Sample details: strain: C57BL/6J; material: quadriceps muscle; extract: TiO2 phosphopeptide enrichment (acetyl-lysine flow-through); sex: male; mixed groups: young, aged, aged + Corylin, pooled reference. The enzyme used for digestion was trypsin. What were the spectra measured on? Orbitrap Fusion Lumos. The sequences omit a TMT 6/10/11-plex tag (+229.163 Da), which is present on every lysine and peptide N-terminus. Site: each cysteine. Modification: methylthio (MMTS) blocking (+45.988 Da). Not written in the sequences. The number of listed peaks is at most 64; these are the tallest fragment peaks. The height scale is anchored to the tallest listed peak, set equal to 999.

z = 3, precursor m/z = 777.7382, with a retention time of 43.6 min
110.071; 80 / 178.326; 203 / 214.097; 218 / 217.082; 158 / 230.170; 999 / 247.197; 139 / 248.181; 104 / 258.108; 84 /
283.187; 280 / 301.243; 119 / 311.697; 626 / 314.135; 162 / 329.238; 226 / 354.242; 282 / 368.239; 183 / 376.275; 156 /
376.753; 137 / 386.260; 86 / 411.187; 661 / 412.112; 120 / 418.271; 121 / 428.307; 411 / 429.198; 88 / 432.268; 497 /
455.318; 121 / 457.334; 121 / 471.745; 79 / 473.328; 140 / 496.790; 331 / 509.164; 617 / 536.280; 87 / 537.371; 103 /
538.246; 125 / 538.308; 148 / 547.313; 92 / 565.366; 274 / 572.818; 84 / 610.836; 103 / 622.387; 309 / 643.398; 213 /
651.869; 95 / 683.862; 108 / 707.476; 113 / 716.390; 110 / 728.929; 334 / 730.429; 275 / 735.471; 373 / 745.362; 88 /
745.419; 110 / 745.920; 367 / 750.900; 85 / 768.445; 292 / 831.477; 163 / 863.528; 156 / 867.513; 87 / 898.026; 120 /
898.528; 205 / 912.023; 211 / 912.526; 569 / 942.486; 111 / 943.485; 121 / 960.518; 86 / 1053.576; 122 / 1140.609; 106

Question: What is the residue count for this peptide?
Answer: Peptide length = 17 residues.

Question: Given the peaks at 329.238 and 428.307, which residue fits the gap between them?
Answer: The step is 99.069; valine (V) has residue mass 99.068 and matches it.

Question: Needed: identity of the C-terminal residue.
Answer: It is glutamate (E).

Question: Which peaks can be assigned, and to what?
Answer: y3 +PS[Phospho]E = 412.11, y4 +P = 509.16, b1 +V = 329.24, b2 +V = 428.31, b3 +H = 565.37, b3++ = 283.19, b4 +G = 622.39, b4++ = 311.70, b5 +L = 735.47, b5++ = 368.24, b6 +Q = 863.53, b6++ = 432.27, b7++ +E = 496.79, b8++ +T = 547.31, b11++ +SGE = 683.86, b13++ +VK = 912.02, y2-H3PO4 = 217.08, y3-H3PO4 = 314.14, y4-H3PO4 = 411.19, y5-H3PO4 = 768.45, y6-H3PO4 = 867.51, y8-H3PO4 = 1053.58, y9-H3PO4 = 1140.61, b8-H2O++ = 538.31, a1 = 301.24, a3 = 537.37, a5 = 707.48, internal-QE = 258.11, internal-KP = 455.32, internal-VK = 457.33, internal-GEVK = 643.40, imm(H) = 110.07, cleaved tag = 230.17

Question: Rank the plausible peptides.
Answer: VVHGLQETSGEVKPPS[Phospho]E
Assignment confidence: 0.99

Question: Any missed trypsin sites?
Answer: No.